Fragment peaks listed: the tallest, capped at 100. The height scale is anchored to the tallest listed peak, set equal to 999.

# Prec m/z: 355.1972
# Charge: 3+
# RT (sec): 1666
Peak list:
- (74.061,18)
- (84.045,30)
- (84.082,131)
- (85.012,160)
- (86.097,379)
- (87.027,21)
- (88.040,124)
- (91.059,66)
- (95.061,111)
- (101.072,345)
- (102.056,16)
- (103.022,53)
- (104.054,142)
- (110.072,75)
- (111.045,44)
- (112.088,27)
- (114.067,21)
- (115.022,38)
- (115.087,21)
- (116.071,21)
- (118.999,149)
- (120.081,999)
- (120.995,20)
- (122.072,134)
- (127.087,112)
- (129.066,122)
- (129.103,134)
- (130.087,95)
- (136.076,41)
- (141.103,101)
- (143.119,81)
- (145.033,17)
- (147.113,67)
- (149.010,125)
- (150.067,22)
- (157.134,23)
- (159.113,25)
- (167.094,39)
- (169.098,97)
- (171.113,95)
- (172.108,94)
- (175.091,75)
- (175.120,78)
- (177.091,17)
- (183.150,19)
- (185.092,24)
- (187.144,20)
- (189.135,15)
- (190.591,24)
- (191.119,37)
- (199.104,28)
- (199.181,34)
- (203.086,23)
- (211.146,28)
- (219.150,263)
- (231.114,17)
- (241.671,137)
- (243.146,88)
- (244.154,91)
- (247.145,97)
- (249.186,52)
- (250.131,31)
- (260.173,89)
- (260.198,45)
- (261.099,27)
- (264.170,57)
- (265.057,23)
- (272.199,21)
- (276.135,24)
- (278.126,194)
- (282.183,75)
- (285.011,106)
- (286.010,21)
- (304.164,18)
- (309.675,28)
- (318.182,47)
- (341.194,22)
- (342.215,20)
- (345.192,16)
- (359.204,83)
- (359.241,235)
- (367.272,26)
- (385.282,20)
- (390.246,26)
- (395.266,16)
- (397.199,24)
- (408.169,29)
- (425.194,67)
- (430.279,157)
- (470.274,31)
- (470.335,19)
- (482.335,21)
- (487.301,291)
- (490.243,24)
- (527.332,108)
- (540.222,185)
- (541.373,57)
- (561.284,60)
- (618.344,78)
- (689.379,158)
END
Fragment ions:
ion	m/z
y1^2	74.061
imm K-17	84.082
a2	101.072
imm M	104.054
imm R-17	112.088
imm F	120.081
b2	129.066
y1-18	129.103
y1-17	130.087
y1	147.113
y4^2	244.154
b3	276.135
y5^2	309.675
internal-AFV	318.182
internal-PSR	341.194
y6^2	345.192
y3	390.246
y4-17	470.274
y4	487.301
y5	618.344
y6	689.379
Plausible peptides: {"GAFVAMPSRK": 0.99}
Modifications: none
Molecular formula: C47H78N14O12S
Bonds covered: 7 of 9
Observed mass: 1062.570 Da

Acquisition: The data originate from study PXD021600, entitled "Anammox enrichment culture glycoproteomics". Species in the dataset: Candidatus Kuenenia stuttgartensis and Candidatus Brocadia sapporoensis. The sample: material: enrichment culture biomass. Digest: trypsin. Instrument and fragmentation method: Q Exactive, HCD.